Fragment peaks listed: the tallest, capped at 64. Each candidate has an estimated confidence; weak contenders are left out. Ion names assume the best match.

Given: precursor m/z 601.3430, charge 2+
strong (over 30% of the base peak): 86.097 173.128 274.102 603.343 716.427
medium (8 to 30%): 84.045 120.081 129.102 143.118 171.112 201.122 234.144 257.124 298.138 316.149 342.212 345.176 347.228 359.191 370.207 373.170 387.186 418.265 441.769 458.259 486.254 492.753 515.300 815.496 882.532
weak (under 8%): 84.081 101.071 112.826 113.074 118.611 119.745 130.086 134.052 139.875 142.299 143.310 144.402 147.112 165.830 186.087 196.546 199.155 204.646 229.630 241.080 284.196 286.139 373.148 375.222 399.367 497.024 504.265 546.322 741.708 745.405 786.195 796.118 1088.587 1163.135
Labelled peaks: y1 at 147.11 | y2 at 234.14 | y3 at 347.23 | y4 at 418.27 | y6 at 546.32 | y7 at 603.34 | y8 at 716.43 | y9 at 815.50 | y12 at 1088.59 | b2 at 201.12 | b3 at 316.15 | b4 at 387.19 | b5 at 486.25 | y1-H2O at 129.10 | y1-NH3 at 130.09 | b3-H2O at 298.14 | a2 at 173.13 | a4 at 359.19 | a5 at 458.26 | internal AV-CO at 143.12 | internal AV at 171.11 | internal GGA at 186.09 | internal GGAA at 257.12 | internal SDA at 274.10 | internal AVI at 284.20 | internal DAV at 286.14 | internal SDAV at 373.17 | imm. K-NH3 at 84.08 | imm. L/I at 86.10
Match: ISDAVIGGAALSK, probability 0.99
Modified residues: none
Precursor error: +0.0 ppm
Bonds covered: 11 of 12
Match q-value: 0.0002
Precursor neutral mass: 1200.671 Da

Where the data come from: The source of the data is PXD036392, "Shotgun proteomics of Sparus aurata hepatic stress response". The sample was sourced from Sparus aurata. Digestion of the proteins employed trypsin. Measured on Q Exactive.